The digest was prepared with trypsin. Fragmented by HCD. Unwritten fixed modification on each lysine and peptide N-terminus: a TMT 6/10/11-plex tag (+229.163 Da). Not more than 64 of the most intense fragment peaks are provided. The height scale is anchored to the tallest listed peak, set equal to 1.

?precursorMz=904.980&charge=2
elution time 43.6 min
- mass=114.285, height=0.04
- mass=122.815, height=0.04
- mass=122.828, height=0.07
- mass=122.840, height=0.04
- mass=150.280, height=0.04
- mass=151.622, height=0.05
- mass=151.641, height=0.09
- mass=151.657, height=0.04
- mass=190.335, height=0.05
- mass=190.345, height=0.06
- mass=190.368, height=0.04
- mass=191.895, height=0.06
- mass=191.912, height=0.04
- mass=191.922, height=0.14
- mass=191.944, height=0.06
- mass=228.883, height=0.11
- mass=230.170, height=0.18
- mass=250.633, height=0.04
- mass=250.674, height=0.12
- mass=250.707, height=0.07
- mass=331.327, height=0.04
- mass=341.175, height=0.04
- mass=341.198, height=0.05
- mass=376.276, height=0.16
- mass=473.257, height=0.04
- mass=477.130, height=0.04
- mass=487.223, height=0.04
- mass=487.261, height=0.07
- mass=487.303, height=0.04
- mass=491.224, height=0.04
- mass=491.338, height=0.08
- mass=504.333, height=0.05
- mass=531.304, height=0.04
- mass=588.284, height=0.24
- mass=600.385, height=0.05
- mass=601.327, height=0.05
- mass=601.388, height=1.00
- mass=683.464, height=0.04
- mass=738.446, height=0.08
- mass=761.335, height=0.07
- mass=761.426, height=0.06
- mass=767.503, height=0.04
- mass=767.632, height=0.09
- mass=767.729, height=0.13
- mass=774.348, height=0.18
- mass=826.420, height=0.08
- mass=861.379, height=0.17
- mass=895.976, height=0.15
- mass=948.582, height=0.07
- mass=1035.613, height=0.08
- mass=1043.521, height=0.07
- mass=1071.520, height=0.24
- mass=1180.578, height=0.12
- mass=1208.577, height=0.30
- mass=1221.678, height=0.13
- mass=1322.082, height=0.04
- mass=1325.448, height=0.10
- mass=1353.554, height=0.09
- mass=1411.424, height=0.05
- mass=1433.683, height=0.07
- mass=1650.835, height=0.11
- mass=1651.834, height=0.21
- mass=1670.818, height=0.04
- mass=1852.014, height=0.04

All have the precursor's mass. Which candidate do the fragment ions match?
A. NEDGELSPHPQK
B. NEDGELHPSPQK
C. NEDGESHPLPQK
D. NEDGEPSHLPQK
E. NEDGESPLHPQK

Best fit: E

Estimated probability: 0.99
Assignments:
230.17 → intact tag
376.28 → y1
473.26 → b2
487.30 → y2-NH3
504.33 → y2
588.28 → b3
601.39 → y3
738.45 → y4
774.35 → b5
861.38 → b6
895.98 → prec-H2O^2+
948.58 → y6
1035.61 → y7
1043.52 → a8
1071.52 → b8
1180.58 → a9
1208.58 → b9
1221.68 → y9
1433.68 → b11